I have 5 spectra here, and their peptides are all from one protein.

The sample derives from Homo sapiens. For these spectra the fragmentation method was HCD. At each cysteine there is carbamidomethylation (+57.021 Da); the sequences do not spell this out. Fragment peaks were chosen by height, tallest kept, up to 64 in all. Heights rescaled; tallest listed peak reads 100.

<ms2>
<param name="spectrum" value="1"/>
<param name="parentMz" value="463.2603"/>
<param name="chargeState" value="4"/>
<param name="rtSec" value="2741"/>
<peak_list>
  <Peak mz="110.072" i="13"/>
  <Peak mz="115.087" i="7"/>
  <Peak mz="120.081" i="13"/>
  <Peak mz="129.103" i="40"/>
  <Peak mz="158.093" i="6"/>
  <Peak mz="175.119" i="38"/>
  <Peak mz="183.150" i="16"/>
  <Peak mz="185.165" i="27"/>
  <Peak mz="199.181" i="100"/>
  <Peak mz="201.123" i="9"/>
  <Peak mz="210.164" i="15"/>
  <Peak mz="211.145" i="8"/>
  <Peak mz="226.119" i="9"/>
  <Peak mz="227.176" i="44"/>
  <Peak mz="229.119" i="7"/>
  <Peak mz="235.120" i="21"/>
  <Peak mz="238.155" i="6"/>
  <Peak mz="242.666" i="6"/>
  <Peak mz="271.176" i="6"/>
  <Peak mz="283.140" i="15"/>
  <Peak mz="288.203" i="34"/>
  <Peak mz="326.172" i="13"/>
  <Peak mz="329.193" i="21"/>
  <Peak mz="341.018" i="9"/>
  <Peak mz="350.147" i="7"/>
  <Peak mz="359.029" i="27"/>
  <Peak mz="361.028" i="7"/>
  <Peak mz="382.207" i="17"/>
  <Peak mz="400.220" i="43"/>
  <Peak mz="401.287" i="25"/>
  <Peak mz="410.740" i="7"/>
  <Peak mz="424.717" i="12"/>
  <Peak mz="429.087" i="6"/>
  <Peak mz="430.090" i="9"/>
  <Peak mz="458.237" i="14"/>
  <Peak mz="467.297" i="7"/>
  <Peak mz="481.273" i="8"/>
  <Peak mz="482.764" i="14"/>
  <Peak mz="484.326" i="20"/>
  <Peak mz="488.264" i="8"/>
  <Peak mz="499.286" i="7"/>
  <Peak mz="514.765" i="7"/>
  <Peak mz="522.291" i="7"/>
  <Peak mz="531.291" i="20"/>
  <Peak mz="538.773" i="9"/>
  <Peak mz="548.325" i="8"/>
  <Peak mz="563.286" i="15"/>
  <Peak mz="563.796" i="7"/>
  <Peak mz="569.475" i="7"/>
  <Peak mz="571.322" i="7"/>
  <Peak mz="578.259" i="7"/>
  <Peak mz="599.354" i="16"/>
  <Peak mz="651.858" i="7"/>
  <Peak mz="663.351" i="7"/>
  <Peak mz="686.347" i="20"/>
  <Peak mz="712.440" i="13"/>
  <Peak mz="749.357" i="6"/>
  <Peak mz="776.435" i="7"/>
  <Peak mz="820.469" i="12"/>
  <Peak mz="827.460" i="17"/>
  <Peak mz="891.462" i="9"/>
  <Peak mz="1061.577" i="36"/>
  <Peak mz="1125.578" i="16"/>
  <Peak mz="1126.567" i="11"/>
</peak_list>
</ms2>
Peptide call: LLVGDKVPHDLDM(+15.99)LLR
Certainty: confident
Fragment annotation: 199.181 is a2, 227.176 is b2, 400.220 is internal-VGDK, 175.119 is y1, 1061.577 is y9-64, 288.203 is y2, 401.287 is y3, 531.291 is y9-64^2, 484.326 is y4-64, 827.460 is y7-64, 599.354 is y5-64, 1125.578 is y9, 563.286 is y9^2, 482.764 is y8-64^2, 110.072 is H immonium, 712.440 is y6-64, 891.462 is y7, 548.325 is y4, 514.765 is y8^2, 350.147 is internal-PHD, 776.435 is y6, 578.259 is internal-PHDLD, 651.858 is b12^2, 663.351 is y5, 271.176 is y2-17, 158.093 is y1-17

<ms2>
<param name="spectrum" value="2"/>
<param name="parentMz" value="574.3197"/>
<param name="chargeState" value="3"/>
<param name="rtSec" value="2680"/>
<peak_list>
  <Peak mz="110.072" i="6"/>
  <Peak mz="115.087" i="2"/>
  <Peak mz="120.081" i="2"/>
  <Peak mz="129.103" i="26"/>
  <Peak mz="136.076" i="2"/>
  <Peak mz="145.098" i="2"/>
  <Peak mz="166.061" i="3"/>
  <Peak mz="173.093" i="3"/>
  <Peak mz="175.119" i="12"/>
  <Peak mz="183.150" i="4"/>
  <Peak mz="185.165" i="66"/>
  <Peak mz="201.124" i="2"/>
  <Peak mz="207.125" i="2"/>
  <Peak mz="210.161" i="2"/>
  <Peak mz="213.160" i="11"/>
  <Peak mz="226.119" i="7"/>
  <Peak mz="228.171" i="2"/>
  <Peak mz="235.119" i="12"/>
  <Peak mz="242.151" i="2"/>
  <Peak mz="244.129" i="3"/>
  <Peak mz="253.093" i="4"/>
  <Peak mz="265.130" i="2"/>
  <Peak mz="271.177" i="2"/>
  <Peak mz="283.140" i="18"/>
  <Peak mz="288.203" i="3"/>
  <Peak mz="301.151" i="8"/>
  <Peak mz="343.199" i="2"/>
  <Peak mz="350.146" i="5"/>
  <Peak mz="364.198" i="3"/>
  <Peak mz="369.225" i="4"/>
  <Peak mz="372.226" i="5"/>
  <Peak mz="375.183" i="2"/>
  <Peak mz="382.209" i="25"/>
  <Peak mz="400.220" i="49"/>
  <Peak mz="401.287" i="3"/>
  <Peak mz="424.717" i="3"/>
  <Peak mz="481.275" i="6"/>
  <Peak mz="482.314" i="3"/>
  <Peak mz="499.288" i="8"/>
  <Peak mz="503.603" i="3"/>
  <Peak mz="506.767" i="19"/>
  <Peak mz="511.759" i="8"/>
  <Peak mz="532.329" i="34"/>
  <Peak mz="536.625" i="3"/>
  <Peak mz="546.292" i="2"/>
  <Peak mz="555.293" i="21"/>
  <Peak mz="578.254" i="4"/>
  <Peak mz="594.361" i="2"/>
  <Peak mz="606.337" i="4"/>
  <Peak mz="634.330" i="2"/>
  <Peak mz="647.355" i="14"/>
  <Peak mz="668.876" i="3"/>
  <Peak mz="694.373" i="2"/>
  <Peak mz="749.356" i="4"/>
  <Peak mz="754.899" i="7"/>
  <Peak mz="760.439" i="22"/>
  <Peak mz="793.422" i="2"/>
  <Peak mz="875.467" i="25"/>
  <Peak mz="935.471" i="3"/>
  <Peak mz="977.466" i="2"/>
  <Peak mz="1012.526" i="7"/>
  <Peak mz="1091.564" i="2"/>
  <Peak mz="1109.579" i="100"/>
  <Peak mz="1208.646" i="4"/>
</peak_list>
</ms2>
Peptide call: LVGDKVPHDLDMLLR
Certainty: confident
Fragment annotation: 1109.579 is y9, 185.165 is a2, 400.220 is internal-VGDK, 532.329 is y4, 875.467 is y7, 760.439 is y6, 555.293 is y9^2, 506.767 is y8^2, 647.355 is y5, 235.119 is internal-PH, 175.119 is y1, 213.160 is b2, 301.151 is internal-GDK, 1012.526 is y8, 754.899 is y13^2, 110.072 is H immonium, 350.146 is internal-PHD, 578.254 is internal-PHDLD, 1208.646 is y10, 253.093 is internal-HD, 401.287 is y3, 503.603 is y13^3, 244.129 is internal-DK, 668.876 is y11^2, 536.625 is y14^3, 288.203 is y2, 207.125 is internal-PH-28, 1091.564 is y9-18, 343.199 is internal-DKV, 271.177 is y2-17, 546.292 is y9-18^2, 594.361 is b6-18, 228.171 is internal-KV

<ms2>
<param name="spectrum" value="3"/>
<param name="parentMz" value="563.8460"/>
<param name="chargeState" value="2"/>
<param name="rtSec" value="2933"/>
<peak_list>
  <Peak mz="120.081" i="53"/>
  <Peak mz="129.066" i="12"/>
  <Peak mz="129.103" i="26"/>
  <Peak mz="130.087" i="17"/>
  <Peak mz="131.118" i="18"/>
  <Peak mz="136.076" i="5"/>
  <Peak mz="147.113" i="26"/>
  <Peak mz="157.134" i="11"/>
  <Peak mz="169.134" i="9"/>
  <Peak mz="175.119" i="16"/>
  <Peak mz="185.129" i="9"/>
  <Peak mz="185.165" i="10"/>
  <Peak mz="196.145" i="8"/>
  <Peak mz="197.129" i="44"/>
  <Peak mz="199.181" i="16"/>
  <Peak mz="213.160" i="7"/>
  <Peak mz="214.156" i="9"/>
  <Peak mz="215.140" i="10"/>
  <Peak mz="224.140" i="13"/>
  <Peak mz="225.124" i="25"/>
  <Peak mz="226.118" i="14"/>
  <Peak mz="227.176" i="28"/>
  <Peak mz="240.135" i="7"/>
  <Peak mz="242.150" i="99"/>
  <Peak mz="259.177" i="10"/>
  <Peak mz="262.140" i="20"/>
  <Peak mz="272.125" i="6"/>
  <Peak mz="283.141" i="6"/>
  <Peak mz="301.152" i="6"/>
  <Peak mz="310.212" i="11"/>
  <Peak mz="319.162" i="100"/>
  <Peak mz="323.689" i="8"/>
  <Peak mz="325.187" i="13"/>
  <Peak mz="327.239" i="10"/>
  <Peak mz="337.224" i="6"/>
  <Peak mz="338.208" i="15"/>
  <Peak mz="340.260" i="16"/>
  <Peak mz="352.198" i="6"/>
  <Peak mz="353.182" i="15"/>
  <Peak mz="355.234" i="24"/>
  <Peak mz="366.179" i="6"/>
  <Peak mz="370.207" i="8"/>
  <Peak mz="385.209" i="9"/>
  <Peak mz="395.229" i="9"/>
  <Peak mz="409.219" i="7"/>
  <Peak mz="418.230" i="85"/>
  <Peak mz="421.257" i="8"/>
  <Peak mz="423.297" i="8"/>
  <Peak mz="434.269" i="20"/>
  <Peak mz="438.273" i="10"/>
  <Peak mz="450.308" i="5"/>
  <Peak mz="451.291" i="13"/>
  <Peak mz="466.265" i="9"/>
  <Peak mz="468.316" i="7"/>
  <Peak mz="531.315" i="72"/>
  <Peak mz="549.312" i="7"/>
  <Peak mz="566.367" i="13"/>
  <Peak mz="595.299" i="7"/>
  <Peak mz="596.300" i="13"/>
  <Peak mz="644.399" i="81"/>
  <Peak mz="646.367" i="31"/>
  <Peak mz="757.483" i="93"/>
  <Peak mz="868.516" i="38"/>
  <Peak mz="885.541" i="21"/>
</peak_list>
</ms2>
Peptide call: GALQLLLVGDK
Certainty: confident
Fragment annotation: 319.162 is y3, 242.150 is b3, 757.483 is y7, 418.230 is y4, 644.399 is y6, 531.315 is y5, 868.516 is y8-17, 227.176 is internal-LL, 147.113 is y1, 129.103 is y1-18, 355.234 is internal-LQL, 885.541 is y8, 434.269 is y8-18^2, 262.140 is y2, 130.087 is y1-17, 340.260 is internal-LLL, 199.181 is internal-LL-28, 353.182 is b4-17, 224.140 is b3-18, 129.066 is b2, 157.134 is internal-AL-28, 185.165 is internal-LV-28, 385.209 is internal-LVGD, 214.156 is a3, 466.265 is b5-17, 185.129 is internal-AL, 370.207 is b4, 468.316 is internal-LQLL, 213.160 is internal-LV, 352.198 is b4-18, 272.125 is internal-VGD, 301.152 is y3-18

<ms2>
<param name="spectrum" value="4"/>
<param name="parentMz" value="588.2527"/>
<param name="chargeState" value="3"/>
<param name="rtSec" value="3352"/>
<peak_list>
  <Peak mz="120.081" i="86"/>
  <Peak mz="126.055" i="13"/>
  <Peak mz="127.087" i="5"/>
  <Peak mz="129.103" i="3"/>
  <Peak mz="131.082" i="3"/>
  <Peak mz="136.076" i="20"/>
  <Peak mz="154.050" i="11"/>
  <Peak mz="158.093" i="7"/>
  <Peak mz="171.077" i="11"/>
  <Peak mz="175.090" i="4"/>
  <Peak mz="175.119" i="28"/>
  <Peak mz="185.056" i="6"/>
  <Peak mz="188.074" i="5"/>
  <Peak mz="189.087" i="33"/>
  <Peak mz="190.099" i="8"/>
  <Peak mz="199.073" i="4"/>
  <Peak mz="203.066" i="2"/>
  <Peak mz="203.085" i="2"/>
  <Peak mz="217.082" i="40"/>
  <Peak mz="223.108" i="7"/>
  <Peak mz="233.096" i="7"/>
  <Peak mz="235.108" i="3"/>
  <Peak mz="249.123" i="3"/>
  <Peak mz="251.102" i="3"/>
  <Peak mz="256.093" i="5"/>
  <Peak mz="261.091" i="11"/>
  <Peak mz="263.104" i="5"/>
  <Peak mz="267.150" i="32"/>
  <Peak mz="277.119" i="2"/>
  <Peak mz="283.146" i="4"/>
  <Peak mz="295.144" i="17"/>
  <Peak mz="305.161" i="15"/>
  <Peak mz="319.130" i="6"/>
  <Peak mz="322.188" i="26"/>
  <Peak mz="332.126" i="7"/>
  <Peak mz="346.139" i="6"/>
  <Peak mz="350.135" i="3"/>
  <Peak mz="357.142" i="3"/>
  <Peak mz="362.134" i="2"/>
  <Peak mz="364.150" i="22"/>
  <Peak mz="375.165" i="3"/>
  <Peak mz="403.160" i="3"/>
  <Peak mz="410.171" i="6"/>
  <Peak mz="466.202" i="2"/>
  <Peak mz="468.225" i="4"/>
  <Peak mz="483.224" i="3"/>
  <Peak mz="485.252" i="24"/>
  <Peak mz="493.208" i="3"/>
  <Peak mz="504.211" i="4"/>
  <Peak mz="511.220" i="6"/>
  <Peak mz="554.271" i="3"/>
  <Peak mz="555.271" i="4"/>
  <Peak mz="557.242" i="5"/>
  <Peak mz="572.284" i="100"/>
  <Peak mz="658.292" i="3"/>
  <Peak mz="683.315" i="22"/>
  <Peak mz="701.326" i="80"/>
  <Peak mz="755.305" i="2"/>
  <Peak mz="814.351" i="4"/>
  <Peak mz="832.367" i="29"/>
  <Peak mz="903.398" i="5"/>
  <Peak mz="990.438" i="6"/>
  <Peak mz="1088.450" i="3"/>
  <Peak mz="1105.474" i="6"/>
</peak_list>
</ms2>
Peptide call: SEFFFDSAMESYFR
Certainty: confident
Fragment annotation: 572.284 is y4, 120.081 is F immonium, 701.326 is y5, 217.082 is b2, 189.087 is a2, 267.150 is internal-FF-28, 832.367 is y6, 175.119 is y1, 322.188 is y2, 485.252 is y3, 364.150 is b3, 683.315 is y5-18, 136.076 is Y immonium, 295.144 is internal-FF, 305.161 is y2-17, 261.091 is internal-ME, 233.096 is internal-ME-28, 332.126 is internal-AME, 223.108 is internal-SY-28, 158.093 is y1-17, 410.171 is internal-FFD, 990.438 is y8, 511.220 is b4, 346.139 is b3-18, 185.056 is internal-DS-18, 1105.474 is y9, 263.104 is internal-FD, 557.242 is internal-FFFD, 903.398 is y7, 199.073 is b2-18, 175.090 is internal-AM-28, 814.351 is y6-18, 468.225 is y3-17, 554.271 is y4-18, 483.224 is a4, 251.102 is internal-SY, 493.208 is b4-18, 350.135 is internal-FDS, 658.292 is b5, 249.123 is internal-EF-28, 235.108 is internal-FD-28, 203.066 is internal-DS, 277.119 is internal-EF, 755.305 is b6-18, 203.085 is internal-AM

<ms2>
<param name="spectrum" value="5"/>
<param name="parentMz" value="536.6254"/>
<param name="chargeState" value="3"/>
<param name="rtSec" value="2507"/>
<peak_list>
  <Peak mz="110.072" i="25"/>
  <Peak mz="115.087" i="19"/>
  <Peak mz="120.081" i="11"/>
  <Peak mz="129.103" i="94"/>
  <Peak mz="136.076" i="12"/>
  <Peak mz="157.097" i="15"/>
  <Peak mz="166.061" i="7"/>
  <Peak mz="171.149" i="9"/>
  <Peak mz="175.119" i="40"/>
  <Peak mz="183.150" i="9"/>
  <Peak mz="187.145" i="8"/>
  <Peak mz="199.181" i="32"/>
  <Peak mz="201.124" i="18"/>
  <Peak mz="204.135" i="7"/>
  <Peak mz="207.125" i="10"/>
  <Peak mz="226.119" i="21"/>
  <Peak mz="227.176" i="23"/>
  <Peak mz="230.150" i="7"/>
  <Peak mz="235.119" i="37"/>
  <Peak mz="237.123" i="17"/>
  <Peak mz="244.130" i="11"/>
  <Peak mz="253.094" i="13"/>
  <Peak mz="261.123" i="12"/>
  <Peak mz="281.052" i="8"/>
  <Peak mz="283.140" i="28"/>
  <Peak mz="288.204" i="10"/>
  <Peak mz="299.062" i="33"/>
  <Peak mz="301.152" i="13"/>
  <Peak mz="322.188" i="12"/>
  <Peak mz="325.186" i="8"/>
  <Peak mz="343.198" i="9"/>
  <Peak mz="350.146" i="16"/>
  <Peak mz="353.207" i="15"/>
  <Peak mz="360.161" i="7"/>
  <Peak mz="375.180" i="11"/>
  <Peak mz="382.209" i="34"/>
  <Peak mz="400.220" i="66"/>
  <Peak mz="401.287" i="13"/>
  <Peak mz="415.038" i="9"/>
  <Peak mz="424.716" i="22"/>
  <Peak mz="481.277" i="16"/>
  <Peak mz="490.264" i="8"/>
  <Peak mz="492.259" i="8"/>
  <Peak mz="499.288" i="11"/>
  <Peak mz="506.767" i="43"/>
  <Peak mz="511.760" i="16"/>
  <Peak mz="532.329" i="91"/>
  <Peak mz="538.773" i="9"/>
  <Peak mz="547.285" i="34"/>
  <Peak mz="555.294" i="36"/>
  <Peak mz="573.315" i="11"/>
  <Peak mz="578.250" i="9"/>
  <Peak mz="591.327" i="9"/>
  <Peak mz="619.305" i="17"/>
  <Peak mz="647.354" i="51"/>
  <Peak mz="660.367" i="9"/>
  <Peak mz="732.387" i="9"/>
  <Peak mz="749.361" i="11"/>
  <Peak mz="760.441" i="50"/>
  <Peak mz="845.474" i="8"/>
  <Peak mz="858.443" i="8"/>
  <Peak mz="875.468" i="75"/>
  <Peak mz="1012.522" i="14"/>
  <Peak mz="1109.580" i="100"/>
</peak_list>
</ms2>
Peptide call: VGDKVPHDLDMLLR
Certainty: confident
Fragment annotation: 1109.580 is y9, 129.103 is a2, 532.329 is y4, 875.468 is y7, 400.220 is b4, 647.354 is y5, 760.441 is y6, 506.767 is y8^2, 175.119 is y1, 235.119 is internal-PH, 555.294 is y9^2, 382.209 is b4-18, 199.181 is internal-LL-28, 110.072 is H immonium, 227.176 is internal-LL, 424.716 is b8^2, 350.146 is internal-PHD, 481.277 is b5-18, 157.097 is b2, 1012.522 is y8, 401.287 is y3, 253.094 is internal-HD, 301.152 is internal-GDK, 499.288 is b5, 244.130 is a3, 207.125 is internal-PH-28, 288.204 is y2, 343.198 is internal-DKV, 538.773 is b10^2, 660.367 is y11-17^2, 858.443 is y7-17, 360.161 is internal-LDM

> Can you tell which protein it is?
Phospholipid transfer protein (PLTP, P55058).

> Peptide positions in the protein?
SEFFFDSAMESYFR (269-282), GALQLLLVGDK (284-294), LLVGDKVPHDLDMLLR (289-304), LVGDKVPHDLDMLLR (290-304), VGDKVPHDLDMLLR (291-304).

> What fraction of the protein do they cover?
7% (35 of 493 residues).